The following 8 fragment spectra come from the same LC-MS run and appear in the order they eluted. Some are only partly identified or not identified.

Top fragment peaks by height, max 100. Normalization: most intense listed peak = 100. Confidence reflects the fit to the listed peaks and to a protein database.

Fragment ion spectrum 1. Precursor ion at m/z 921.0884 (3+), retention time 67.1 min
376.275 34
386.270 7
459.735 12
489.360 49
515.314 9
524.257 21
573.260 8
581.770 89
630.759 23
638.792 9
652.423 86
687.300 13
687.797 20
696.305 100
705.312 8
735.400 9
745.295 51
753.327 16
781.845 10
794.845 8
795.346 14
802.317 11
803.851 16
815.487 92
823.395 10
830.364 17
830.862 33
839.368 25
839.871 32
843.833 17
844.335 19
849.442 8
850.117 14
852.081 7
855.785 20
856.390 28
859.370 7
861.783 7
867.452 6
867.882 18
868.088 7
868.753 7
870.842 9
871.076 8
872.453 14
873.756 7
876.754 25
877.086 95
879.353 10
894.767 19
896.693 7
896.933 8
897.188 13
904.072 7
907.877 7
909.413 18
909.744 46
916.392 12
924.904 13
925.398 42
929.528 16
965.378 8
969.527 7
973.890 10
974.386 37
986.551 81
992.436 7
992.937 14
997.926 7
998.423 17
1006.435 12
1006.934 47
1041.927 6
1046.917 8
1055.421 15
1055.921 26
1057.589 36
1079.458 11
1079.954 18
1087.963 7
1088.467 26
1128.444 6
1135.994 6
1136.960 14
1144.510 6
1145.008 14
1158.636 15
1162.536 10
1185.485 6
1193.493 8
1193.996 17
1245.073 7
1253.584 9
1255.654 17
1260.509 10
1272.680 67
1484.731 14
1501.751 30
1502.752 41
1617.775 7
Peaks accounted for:
376.28,y1+
386.27,b1+
459.74,b6-H3PO4++
489.36,y2+
515.31,b2+
524.26,b7-H3PO4++
581.77,b8-H3PO4++
630.76,b8++
638.79,b9-H3PO4++
652.42,y3+
696.31,b10-H3PO4++
735.40,b4+
745.30,b10++
753.33,b11-H3PO4++
802.32,b11++
803.85,b12-H3PO4++
815.49,y4+
839.37,b13-H3PO4++
839.87,b13-H3PO4++ 13C
843.83,b12-H2O++
844.34,b12-H2O++ 13C
849.44,b5+
867.88,b14-H3PO4++
879.35,b13-H2O++
924.90,b15-H3PO4++
929.53,y5+
965.38,b15-NH3++
969.53,y6-NH3+
973.89,b15++
986.55,y6+
998.42,b6-H2O+
1006.44,b16-H3PO4++
1046.92,b16-NH3++
1055.42,b16++
1055.92,b16++ 13C
1057.59,y7+
1087.96,b17-H3PO4++
1136.96,b17++
1144.51,b18-H3PO4++
1145.01,b18-H3PO4++ 13C
1158.64,y8+
1162.54,b8-H3PO4+
1193.49,b18++
1194.00,b18++ 13C
1255.65,y9-NH3+
1260.51,b8+
1272.68,y9+
1484.73,y11-NH3+
1501.75,y11+
1502.75,y11+ 13C
Interpretation: (tmt)-REGYNS(ph)EDNDNTAGNYYLK(tmt)
How sure: 99%
Could also be: none close
Modified residues: a TMT 6/10/11-plex tag on the N-terminus, phosphorylation on S6 and a TMT 6/10/11-plex tag on K19 | Elemental formula: C109[13C]8H176N29[15N]2O44P | Theoretical neutral mass: 2760.2434 Da | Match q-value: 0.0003

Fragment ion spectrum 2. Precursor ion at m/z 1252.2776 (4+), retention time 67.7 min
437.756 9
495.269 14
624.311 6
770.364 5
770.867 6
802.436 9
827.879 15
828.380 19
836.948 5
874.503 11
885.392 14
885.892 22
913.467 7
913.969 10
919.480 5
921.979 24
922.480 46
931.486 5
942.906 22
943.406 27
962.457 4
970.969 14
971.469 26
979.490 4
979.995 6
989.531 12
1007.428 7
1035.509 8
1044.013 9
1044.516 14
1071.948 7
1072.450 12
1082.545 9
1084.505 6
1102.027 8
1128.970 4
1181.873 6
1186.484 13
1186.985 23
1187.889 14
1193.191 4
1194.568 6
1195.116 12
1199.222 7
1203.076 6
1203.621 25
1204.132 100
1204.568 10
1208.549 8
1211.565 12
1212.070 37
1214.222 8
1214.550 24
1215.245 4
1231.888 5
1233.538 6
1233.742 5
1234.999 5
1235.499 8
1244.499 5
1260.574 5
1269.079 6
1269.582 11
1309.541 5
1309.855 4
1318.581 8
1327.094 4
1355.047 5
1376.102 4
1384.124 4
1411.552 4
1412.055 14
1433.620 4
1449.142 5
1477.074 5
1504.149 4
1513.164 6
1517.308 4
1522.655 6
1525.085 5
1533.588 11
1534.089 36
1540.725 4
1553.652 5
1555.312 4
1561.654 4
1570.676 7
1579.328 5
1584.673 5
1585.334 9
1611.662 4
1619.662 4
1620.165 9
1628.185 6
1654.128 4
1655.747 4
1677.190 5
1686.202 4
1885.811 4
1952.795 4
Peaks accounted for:
437.76,b4++
495.27,b5++
624.31,b7++
770.36,b9++
770.87,b9++ 13C
827.88,b10++
828.38,b10++ 13C
874.50,b4+
885.39,b11++
885.89,b11++ 13C
919.48,y6+
921.98,y13-H3PO4++
922.48,y13-H3PO4++ 13C
942.91,b12++
943.41,b12++ 13C
962.46,y13-NH3++
970.97,y13++
971.47,y13++ 13C
979.49,y14-H3PO4++
980.00,y14-H3PO4++ 13C
989.53,b5+
1007.43,b13++
1044.01,y15-H3PO4++
1044.52,y15-H3PO4++ 13C
1071.95,b14++
1072.45,b14++ 13C
1082.55,y7+
1128.97,b15++
1186.48,b16++
1186.99,b16++ 13C
1211.57,y18-H3PO4++
1235.00,b17-H2O++
1235.50,b17-H2O++ 13C
1269.08,y19-H3PO4++
1269.58,y19-H3PO4++ 13C
1411.55,b20++
1525.09,b22-NH3++
1533.59,b22++
1534.09,b22++ 13C
1561.65,y23++
Interpretation: (tmt)-DK(tmt)GDDEEYEDDDEENDDGYDEDGGGS(ph)YK(tmt)YNNNNSK(tmt)
How sure: 95%
Could also be: none close
Modified residues: a TMT 6/10/11-plex tag on the N-terminus, a TMT 6/10/11-plex tag on K2, phosphorylation on S26, a TMT 6/10/11-plex tag on K28 and a TMT 6/10/11-plex tag on K35 | Elemental formula: C192[13C]16H302N47[15N]4O90P | Theoretical neutral mass: 5005.0778 Da | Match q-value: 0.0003

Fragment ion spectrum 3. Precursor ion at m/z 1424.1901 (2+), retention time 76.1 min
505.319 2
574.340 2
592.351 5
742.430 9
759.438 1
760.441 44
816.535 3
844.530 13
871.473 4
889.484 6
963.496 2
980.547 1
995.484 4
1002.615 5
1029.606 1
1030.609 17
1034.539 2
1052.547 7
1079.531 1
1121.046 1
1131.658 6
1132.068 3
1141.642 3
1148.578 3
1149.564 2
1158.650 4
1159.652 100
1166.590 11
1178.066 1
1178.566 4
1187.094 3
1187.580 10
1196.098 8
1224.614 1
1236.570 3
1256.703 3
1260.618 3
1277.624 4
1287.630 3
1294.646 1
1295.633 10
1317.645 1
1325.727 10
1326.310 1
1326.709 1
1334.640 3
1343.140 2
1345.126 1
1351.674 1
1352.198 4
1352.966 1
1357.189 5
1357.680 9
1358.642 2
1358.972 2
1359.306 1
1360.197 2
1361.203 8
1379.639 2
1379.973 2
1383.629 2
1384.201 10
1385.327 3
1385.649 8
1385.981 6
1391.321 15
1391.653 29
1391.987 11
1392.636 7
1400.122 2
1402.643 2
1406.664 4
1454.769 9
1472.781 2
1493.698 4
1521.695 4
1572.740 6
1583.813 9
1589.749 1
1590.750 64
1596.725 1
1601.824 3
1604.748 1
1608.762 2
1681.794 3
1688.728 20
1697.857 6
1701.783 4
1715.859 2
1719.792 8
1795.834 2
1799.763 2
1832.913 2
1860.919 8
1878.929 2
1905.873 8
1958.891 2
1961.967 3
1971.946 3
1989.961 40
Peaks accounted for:
505.32,y2+
574.34,y3-H2O+
592.35,y3+
742.43,y5-H2O+
760.44,y5+
816.54,a3+
844.53,b3+
871.47,y6-H2O+
889.48,y6+
995.48,b12-H3PO4++
1002.62,a4+
1030.61,b4+
1034.54,y7-H2O+
1052.55,y7+
1079.53,b14-H3PO4++
1131.66,a5+
1132.07,y15-H3PO4++
1141.64,b5-H2O+
1148.58,y8-H2O+
1149.56,y8-NH3+
1159.65,b5+
1166.59,y8+
1196.10,y16-H3PO4++
1256.70,b6+
1277.62,y9-H2O+
1295.63,y9+
1325.73,b7-H3PO4+
1454.77,b8-H3PO4+
1493.70,y11-H3PO4+
1583.81,b9-H3PO4+
1590.75,y12-H3PO4+
1681.79,b9+
1688.73,y12+
1697.86,b10-H3PO4+
1719.79,y13-H3PO4+
1795.83,b10+
1799.76,y13-H2O+
1860.92,b11-H3PO4+
1905.87,y14-H3PO4+
1958.89,b11+
1989.96,b12-H3PO4+
Interpretation: (tmt)-EQK(tmt)WEPS(ph)EENYEPASEK(tmt)
How sure: 99%
Could also be: none close
Modified residues: a TMT 6/10/11-plex tag on the N-terminus, a TMT 6/10/11-plex tag on K3, phosphorylation on S7 and a TMT 6/10/11-plex tag on K17 | Elemental formula: C114[13C]12H191N25[15N]3O44P | Theoretical neutral mass: 2846.3620 Da | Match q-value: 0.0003

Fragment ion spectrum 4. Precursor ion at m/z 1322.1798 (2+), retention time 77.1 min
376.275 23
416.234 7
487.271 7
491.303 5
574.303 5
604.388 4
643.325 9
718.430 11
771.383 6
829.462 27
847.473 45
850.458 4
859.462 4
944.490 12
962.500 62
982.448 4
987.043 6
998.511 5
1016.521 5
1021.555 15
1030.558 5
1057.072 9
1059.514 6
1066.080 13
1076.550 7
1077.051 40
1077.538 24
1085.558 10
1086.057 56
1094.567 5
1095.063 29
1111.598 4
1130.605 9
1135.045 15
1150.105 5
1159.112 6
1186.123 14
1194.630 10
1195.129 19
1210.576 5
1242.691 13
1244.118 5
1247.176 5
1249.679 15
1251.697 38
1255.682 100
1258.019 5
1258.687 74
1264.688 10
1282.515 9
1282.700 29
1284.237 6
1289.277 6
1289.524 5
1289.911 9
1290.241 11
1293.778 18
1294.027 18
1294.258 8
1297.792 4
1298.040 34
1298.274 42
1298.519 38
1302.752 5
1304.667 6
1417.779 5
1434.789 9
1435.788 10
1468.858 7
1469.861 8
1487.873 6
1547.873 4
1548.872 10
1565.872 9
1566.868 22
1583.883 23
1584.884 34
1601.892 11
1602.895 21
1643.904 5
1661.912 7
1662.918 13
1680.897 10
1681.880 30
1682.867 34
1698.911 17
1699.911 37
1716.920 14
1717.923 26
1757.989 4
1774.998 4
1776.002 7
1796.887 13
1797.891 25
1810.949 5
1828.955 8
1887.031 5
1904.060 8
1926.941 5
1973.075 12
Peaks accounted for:
376.28,y1+
416.23,b2+
487.27,b3+
491.30,y2+
574.30,b4+
604.39,y3+
643.33,b5-H3PO4+
718.43,y4+
771.38,b6-H3PO4+
829.46,y5-H2O+
847.47,y5+
944.49,y6-H2O+
962.50,y6+
982.45,b7+
998.51,b8-H3PO4+
1059.51,y7-H2O+
1077.54,y7+
1085.56,b16-H3PO4++
1111.60,b9-H3PO4+
1434.79,y8+
1435.79,y8+ 13C
1468.86,b10-H3PO4+
1469.86,b10-H3PO4+ 13C
1547.87,y9+
1583.88,b11-H3PO4+
1584.88,b11-H3PO4+ 13C
1643.90,y10-H2O+
1661.91,y10+
1662.92,y10+ 13C
1698.91,b12-H3PO4+
1757.99,y11-NH3+
1775.00,y11+
1776.00,y11+ 13C
1796.89,b12+
1797.89,b12+ 13C
Interpretation: (tmt)-GEASS(ph)QLNLK(tmt)DDENLDK(tmt)
How sure: 95%
Could also be: none close
Modified residues: a TMT 6/10/11-plex tag on the N-terminus, phosphorylation on S5, a TMT 6/10/11-plex tag on K10 and a TMT 6/10/11-plex tag on K17 | Elemental formula: C100[13C]12H187N25[15N]3O42P | Theoretical neutral mass: 2642.3409 Da | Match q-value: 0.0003

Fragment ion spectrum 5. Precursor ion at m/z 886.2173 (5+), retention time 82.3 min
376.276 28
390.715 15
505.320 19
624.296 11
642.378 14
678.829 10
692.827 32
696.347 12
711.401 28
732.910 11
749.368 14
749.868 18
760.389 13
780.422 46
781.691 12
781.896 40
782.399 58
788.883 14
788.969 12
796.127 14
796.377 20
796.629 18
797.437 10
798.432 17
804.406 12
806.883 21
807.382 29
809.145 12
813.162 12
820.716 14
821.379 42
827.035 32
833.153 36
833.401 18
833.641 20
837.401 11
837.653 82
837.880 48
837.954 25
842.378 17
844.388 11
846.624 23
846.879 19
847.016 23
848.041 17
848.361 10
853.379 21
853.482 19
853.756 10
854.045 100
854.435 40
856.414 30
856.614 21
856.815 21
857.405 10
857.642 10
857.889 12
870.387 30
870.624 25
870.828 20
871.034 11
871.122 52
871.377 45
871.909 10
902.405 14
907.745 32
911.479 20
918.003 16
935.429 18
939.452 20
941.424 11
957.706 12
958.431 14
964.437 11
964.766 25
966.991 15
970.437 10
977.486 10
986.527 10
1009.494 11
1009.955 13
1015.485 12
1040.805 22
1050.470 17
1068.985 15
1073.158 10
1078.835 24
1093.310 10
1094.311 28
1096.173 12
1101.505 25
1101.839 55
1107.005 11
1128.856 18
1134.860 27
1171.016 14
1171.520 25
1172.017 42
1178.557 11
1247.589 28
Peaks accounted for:
376.28,y1+
505.32,y2+
624.30,b9++
642.38,y3+
692.83,b10++
696.35,y16+++
711.40,y4-H3PO4+
749.37,b11++
749.87,b11++ 13C
760.39,y11++
798.43,y5-H3PO4+
806.88,b12++
807.38,b12++ 13C
854.44,y13++
935.43,b14++
966.99,y15-NH3++
1009.49,y6+
1171.02,b18++
1171.52,b18++ 13C
1172.02,b18++ 13C2
1178.56,y8-NH3+
1247.59,b9+
Interpretation: (tmt)-THSYNVNSDHLDEQNNNEHELTSPNISVLSS(ph)HEK(tmt)
How sure: 80%
Could also be: (tmt)-THSYNVNSDHLDEQNNNEHELTSPNISVLS(ph)SHEK(tmt) (10%)

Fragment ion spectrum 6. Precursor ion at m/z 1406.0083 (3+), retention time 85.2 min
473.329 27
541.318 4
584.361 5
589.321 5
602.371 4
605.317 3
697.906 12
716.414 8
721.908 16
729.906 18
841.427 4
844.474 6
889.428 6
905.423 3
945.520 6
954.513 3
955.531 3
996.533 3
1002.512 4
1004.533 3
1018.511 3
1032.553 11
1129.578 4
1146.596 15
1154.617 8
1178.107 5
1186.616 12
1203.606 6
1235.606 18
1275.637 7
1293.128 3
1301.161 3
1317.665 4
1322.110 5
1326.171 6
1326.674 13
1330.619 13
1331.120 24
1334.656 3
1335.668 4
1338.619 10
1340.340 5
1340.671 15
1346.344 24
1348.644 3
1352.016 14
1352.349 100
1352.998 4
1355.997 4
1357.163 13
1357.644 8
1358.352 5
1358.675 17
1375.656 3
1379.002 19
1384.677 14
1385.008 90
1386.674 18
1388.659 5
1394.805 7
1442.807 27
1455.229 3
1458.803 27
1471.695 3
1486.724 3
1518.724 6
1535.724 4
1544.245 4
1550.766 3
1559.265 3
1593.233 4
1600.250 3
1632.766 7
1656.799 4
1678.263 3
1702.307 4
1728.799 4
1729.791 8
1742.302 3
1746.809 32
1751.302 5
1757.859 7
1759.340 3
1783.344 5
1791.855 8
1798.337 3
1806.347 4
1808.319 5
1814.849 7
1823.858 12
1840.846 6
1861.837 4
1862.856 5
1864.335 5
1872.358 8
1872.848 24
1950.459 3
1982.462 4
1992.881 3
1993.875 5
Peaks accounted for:
473.33,y2+
541.32,b3-CH4SO+
584.36,y3-H2O+
602.37,y3+
605.32,b3+
716.41,y4+
729.91,b9-H3PO4++
841.43,b6-CH4SO+
844.47,y5+
905.42,b6+
945.52,y6+
954.51,b7-CH4SO+
1004.53,b13++
1018.51,b7+
1032.55,y7+
1129.58,y8-NH3+
1146.60,y8+
1186.62,b17-H3PO4++
1235.61,b17++
1275.64,y9+
1322.11,y21-NH3++
1330.62,y21++
1331.12,y21++ 13C
1384.68,precursor-CH4SO+++
1386.67,y10-NH3+
1458.80,b9-H3PO4+
1486.72,b22-H3PO4++
1518.72,y11+
1535.72,b22++
1550.77,y23-H3PO4++
1632.77,y12+
1678.26,b25-NH3++
1728.80,y13-H2O+
1729.79,y13-NH3+
1742.30,b26-NH3++
1746.81,y13+
1806.35,y27++
1861.84,y14+
1872.36,b28++
1872.85,b28++ 13C
1992.88,y15+
1993.88,y15+ 13C
Interpretation: (tmt)-M(ox)VEGNEIK(tmt)T(ph)PIIQSEMDNNDQENSTQNEPK(tmt)
How sure: 98%
Could also be: none close
Modified residues: a TMT 6/10/11-plex tag on the N-terminus, oxidation on M1, a TMT 6/10/11-plex tag on K8, phosphorylation on T9 and a TMT 6/10/11-plex tag on K30 | Elemental formula: C163[13C]12H287N43[15N]3O67PS2 | Theoretical neutral mass: 4214.9957 Da

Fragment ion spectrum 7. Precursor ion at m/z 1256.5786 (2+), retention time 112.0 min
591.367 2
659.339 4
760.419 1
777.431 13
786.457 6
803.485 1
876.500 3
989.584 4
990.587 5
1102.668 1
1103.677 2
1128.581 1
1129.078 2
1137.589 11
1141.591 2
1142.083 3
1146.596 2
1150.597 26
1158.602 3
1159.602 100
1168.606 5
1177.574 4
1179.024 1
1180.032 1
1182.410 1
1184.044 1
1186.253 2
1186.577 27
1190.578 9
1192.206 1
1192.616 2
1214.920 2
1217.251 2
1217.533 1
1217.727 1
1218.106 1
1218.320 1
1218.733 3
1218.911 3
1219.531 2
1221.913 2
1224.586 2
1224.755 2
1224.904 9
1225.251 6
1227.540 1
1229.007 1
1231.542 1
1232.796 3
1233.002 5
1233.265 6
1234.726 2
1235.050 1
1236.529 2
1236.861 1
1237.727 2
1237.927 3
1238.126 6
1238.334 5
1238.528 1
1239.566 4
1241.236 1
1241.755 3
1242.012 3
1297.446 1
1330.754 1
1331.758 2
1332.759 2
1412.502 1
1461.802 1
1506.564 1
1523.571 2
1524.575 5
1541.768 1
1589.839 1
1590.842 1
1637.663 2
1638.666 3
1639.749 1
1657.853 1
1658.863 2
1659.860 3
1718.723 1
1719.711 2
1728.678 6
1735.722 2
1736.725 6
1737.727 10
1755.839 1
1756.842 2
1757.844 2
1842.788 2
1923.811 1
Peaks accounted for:
591.37,y3+
659.34,b4-H3PO4+
777.43,y5+
876.50,y6+
989.58,y7+
1102.67,y8+
1182.41,b7+
1330.75,y10+
1331.76,y10+ 13C
1332.76,y10+ 13C2
1523.57,b10+
1657.85,y13-H3PO4+
1658.86,y13-H3PO4+ 13C
1659.86,y13-H3PO4+ 13C2
1735.72,b12+
1755.84,y13+
1756.84,y13+ 13C
1757.84,y13+ 13C2
Interpretation: (tmt)-MNTT(ph)S(ph)EENNILVGENTK(tmt)
How sure: 50%
Could also be: (tmt)-MNT(ph)TS(ph)EENNILVGENTK(tmt) (35%)

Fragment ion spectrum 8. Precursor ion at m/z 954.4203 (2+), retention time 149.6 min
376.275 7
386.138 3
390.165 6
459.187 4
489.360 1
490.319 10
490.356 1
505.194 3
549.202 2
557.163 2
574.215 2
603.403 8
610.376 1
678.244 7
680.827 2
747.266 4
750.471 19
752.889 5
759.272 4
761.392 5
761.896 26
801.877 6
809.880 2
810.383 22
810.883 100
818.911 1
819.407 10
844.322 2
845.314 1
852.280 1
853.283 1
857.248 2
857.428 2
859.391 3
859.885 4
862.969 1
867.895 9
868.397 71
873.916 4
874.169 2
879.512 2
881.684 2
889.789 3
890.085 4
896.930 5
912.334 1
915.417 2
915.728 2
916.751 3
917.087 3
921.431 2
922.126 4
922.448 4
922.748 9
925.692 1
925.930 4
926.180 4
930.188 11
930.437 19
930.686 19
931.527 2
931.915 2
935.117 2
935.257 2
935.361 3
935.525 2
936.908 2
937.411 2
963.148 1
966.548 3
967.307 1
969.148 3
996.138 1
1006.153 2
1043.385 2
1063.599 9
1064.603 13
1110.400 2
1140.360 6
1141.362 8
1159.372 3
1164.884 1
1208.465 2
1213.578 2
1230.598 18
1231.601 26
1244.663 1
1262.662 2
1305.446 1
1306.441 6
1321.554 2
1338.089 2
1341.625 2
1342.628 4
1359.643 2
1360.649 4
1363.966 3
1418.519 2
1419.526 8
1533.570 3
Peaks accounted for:
376.28,y1+
386.14,b3+
390.17,int(PYE)
490.32,y2+
505.19,int(DPYE)
549.20,b4+
557.16,int(PYES(ph))
603.40,y3+
678.24,b5+
747.27,b6-H3PO4+
750.47,y4+
761.39,y11-H3PO4++
810.38,y11++
818.91,y12-H3PO4++
844.32,b7-H3PO4+
867.90,y12++
879.51,y5+
966.55,y6+
1063.60,y7+
1140.36,b9-H2O+
1141.36,b9-H2O+ 13C
1213.58,y8-NH3+
1230.60,y8+
1231.60,y8+ 13C
1305.45,b10+
1341.63,y9-H2O+
1359.64,y9+
1360.65,y9+ 13C
1418.52,b11+
Interpretation: (ac)-MDPYES(ph)PSEFLNK(tmt)
How sure: 99%
Could also be: none close
Modified residues: acetylation on the N-terminus, phosphorylation on S6 and a TMT 6/10/11-plex tag on K13 | Elemental formula: C79[13C]4H124N16[15N]O30PS | Theoretical neutral mass: 1906.8263 Da | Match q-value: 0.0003

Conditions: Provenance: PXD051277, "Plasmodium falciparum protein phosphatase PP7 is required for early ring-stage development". The biological material was derived from Plasmodium falciparum 3D7. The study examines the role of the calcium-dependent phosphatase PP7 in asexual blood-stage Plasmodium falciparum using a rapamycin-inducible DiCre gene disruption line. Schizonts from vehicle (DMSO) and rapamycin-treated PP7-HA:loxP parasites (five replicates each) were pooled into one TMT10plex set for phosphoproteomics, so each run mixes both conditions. The sample: strain: 3D7 DiCre PP7-HA:loxP; material: schizonts (saponin-lysed parasite pellet); medium: RPMI 1640 with Albumax II in human erythrocytes; extract: SMOAC phosphopeptide enrichment, basic reversed-phase fractionation; tmt channels: vehicle (DMSO) vs rapamycin-induced PP7 disruption, 5 each; fraction: fraction 4. The digesting enzyme was trypsin. These are CID spectra acquired on Orbitrap Eclipse.